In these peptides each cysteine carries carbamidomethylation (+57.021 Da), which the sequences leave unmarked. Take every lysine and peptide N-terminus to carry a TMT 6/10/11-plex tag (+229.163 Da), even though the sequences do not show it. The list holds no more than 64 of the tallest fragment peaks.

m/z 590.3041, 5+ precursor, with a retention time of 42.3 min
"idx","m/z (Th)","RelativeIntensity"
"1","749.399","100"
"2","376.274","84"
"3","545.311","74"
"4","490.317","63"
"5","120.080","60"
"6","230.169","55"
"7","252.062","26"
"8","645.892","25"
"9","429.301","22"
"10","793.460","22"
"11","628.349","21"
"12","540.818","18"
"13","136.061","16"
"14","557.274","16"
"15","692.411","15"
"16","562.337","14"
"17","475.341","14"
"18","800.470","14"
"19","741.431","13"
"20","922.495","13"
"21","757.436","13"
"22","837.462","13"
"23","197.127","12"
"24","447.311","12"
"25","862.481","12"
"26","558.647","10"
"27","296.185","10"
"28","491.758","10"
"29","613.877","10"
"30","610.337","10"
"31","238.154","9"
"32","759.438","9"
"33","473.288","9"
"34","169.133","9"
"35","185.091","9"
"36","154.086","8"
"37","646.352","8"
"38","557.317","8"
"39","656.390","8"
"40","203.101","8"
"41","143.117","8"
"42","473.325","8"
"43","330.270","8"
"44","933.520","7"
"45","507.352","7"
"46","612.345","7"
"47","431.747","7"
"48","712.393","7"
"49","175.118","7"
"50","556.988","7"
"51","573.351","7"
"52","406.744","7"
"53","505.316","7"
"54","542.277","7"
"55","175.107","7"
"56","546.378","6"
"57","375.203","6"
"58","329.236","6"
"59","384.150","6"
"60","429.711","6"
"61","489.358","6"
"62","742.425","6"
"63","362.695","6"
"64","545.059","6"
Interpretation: VTDFGIAKAS(+79.97)NES(+79.97)TITTTNK at M+2
Posterior probability: 50%
Competing matches: VTDFGIAKAS(+79.97)NEST(+79.97)ITTTNK at M+2 [40%]; VTDFGIAKASNES(+79.97)T(+79.97)ITTTNK at M+2 [5%]
Protein: Probable serine/threonine-protein kinase CA_C1728 (CA_C1728, Q97IC2); Location: 149-168
Fragment assignments for the leading candidate:
mz,ion
120.080,immonium F
175.107,internal TT-CO
185.091,internal TT-H2O
203.101,internal TT
230.169,whole tag
296.185,y3 2+
329.236,b1
376.274,y1
429.301,internal AK
473.288,y2-NH3
490.317,y2
545.311,b3
573.351,y3-H2O
645.892,b8 2+
692.411,y4
749.399,b5
793.460,y5
837.462,b12-H3PO4 2+
862.481,b6
933.520,b7

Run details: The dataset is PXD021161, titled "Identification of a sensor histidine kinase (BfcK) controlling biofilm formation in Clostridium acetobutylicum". Sampled organism(s): Clostridium acetobutylicum. Phosphoproteomic comparison of Clostridium acetobutylicum strains, including a histidine kinase (bfcK) disruptant that loses biofilm formation, grown in P2 medium. Cells were sampled at 12 h (exponential) and 36 h (solventogenesis) and analysed by TMT-labelled proteomics and phosphoproteomics. The digestion used trypsin. Fragmentation was carried out by HCD, with Q Exactive as the instrument.